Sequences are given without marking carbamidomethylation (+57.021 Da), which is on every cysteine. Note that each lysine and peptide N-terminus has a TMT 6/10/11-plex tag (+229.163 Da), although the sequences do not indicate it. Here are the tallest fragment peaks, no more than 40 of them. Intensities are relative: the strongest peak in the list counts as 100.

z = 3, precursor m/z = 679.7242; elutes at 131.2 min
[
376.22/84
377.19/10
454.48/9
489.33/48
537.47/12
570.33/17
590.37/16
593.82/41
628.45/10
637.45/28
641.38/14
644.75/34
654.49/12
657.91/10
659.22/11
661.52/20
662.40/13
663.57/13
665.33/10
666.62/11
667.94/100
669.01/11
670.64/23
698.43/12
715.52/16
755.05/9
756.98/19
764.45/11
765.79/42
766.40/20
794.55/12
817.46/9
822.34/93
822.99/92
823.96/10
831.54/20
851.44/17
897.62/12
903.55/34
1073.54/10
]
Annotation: 376.22 is y1, 377.19 is y1 iso1, 489.33 is y2, 537.47 is b11^2, 590.37 is y3, 593.82 is b12^2, 628.45 is b13-H2O^2, 637.45 is b13^2, 670.64 is y12^2, 698.43 is b6, 715.52 is b15-H2O^2, 764.45 is y5, 765.79 is b16-H2O^2, 822.34 is b17-H2O^2, 831.54 is b17^2, 851.44 is y6, 1073.54 is b11
Possible sequences:
1. AIGGGLSSSGGLSSSTIK [90%]
Modifications: only the fixed ones
Molecular formula: C81[13C]8H155N21[15N]2O30
Calculated monoisotopic mass: 2036.1519 Da
Precursor error: -0.6 ppm
Share of listed intensity explained: 49%
Cleavages seen: 7 of 17
Residues the ladder does not order: A1-L6, S7-G11

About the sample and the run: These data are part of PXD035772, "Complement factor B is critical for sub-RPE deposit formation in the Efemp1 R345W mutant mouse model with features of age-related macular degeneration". Organism of origin: Mus musculus. Enzyme used for proteolysis: trypsin. Recorded with CID fragmentation (instrument: Orbitrap Fusion Lumos). Fragment masses are of low resolution, good to about 0.5 m/z.